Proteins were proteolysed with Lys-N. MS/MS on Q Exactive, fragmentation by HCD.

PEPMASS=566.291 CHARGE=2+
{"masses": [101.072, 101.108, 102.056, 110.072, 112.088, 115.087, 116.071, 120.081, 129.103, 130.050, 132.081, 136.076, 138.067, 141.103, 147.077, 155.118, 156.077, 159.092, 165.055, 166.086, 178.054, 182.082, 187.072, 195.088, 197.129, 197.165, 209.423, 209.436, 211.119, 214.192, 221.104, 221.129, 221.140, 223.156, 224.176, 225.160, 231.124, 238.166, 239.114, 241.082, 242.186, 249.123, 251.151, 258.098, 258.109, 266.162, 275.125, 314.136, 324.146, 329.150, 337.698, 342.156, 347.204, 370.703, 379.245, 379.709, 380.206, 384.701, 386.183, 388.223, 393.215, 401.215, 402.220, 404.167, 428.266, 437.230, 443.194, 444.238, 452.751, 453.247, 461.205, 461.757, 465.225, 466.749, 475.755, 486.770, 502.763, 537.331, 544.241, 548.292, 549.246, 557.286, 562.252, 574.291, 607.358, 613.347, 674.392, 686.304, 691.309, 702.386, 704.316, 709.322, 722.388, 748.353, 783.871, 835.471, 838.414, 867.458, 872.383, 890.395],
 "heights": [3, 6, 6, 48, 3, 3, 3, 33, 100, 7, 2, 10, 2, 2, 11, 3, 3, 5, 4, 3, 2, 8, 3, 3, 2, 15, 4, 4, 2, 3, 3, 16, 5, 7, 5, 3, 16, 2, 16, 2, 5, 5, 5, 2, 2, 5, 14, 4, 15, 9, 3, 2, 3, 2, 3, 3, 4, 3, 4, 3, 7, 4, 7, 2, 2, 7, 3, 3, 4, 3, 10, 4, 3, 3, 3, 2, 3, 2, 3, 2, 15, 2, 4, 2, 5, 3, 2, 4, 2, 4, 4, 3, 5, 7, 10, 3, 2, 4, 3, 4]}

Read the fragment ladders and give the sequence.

Precursor record: m/z 566.291 | charge 2+ | neutral mass 1130.567 Da.

The y-ion series, read from the C-terminus, with a start of 19.018 (water plus a proton):
y1 182.082: +163.064 = Y
y2 329.150: +147.068 = F
y? 704.316: +375.166 = unidentified residues
y? 890.395: +186.079 = W
Last y ion to whole peptide (MH+): 241.18 = a gap that may be K + L/I (this step gives no order)

The b series is read from the N-terminus and starts from a proton (1.007):
b2 242.186: +241.179 = a gap that may be K + L/I (this step gives no order)
b3 428.266: +186.080 = W
b5 702.386: +274.120 = possibly H + H
Subtract the last b ion from the whole peptide (MH+, less water): 411.18 = unidentified residues

b 702.386 plus y 329.150 differs from the neutral mass plus two protons by 101.05 = T

Partial sequence: {241.179}W{274.120}TFY.

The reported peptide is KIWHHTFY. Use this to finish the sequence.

- KI: calculated 241.179, observed 241.179
- HH: calculated 274.118, observed 274.120
The peptide's calculated mass is 1130.566 Da.

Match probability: 0.99
Assigned peaks:
ion	m/z
Imm-H	110.072
Imm-F	120.081
y4-H2O	549.246
y4-H2O²⁺	275.125
Imm-Y	136.076
internal-WHH	461.205
y2	329.150
y1	182.082
b6²⁺	402.220
b6-H2O²⁺	393.215
internal-IWH	437.230
a1	101.108
b2-H2O	224.176
b2	242.186
Imm-W	159.092
internal-WHHT	562.252
y5	704.316
y6	890.395
internal-HTF	386.183
b5	702.386
y5-H2O	686.304
a2	214.192
b2-NH3	225.160
y6-H2O	872.383
b7²⁺	475.755
b7-H2O²⁺	466.749
a5	674.392
parent-H2O²⁺	557.286
internal-IWHH	574.291
b3	428.266